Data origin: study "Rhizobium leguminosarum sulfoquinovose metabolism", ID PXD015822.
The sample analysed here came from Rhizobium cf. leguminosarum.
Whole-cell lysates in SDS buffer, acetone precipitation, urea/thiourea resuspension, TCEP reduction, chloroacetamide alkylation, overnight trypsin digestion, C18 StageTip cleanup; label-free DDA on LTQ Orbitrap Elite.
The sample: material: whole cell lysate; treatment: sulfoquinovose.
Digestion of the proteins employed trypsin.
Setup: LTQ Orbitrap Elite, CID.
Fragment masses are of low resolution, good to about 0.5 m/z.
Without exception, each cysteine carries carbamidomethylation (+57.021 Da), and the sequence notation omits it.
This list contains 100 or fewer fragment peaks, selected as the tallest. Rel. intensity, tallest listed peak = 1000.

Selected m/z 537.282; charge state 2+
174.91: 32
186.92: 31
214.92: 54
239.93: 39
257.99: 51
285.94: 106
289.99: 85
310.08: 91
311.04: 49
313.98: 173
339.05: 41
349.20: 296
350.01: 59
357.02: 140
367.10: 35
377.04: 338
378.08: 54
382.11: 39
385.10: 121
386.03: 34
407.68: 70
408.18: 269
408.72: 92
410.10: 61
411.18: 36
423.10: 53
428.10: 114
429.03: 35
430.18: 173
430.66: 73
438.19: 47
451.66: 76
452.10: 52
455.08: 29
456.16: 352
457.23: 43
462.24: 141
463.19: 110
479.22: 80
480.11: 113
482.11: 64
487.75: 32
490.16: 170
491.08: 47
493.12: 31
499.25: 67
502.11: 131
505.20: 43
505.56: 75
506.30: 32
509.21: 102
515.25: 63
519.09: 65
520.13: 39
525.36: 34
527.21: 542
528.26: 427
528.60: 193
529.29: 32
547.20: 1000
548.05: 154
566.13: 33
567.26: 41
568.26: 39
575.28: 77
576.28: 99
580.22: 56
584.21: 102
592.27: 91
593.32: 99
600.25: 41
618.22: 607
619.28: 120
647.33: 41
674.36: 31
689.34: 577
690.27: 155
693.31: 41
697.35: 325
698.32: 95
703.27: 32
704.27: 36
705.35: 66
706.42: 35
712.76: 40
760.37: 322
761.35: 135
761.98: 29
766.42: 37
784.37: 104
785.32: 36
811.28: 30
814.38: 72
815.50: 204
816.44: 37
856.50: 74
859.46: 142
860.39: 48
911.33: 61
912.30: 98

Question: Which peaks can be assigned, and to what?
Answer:
ion	m/z
y2	289.99
b3	313.98
b4-H2O	367.10
y3	377.04
y3 13C	378.08
b4	385.10
b4 13C	386.03
y9++	430.18
b5-H2O	438.19
b5	456.16
b5 13C	457.23
y4	490.16
y4 13C	491.08
a6	499.25
b6-H2O	509.21
b6	527.21
y5	547.20
y5 13C	548.05
b7-H2O	566.13
b7	584.21
y6-H2O	600.25
y6	618.22
y6 13C	619.28
y7	689.34
y7 13C	690.27
b8	697.35
b8 13C	698.32
y8	760.37
y8 13C	761.35
b9-H2O	766.42
b9	784.37
b9 13C	785.32
y9	859.46
y9 13C	860.39

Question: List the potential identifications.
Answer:
#1 VDVAAAGLSDR (prob. 99%)

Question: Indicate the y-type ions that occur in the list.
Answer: y2, y3, y4, y5, y6, y7, y8 and y9.

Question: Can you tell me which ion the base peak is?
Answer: The peak at m/z 547.20 belongs to y5, i.e. the last 5 residues (GLSDR), charge 1+.